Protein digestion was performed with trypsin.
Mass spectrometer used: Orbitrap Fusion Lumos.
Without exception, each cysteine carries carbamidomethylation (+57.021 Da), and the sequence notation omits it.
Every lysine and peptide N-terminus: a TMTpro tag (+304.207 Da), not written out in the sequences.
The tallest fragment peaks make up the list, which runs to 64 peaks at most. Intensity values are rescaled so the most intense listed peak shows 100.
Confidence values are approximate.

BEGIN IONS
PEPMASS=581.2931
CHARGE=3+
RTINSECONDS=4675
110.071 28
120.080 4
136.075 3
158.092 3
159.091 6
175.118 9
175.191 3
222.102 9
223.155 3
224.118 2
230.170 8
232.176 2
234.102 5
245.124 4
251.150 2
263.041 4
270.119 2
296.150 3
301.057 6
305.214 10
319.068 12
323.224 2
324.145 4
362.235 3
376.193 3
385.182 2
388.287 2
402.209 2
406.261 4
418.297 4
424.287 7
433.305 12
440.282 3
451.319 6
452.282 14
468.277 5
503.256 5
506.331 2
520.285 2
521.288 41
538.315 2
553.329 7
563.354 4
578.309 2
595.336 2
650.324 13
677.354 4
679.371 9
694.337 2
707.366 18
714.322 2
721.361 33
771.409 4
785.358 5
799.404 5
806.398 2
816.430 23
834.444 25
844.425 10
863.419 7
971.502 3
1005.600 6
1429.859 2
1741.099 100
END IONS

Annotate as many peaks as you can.
110.071: H immonium | 120.080: F immonium | 158.092: y1-NH3 | 159.091: W immonium | 175.118: y1 | 245.124: y2-NH3 | 305.214: cleaved tag | 402.209: y4-CH4SO | 406.261: b1 | 503.256: y5-CH4SO | 521.288: b2 | 650.324: y6-CH4SO | 679.371: a3 | 707.366: b3 | 714.322: y6 | 721.361: y7-CH4SO | 785.358: y7 | 816.430: a4 | 834.444: y8-CH4SO | 844.425: b4 | 971.502: y9-CH4SO

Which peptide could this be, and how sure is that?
{"TDWHLAFTGM[+15.9949]SR": 0.99}

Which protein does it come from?
Protein PRRC1 (Prrc1, Q3UPH1), residues 408 to 419.

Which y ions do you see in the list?
y1, y6 and y7.

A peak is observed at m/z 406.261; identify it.
The peak at m/z 406.261 is b1: the first residue (T), charge 1+.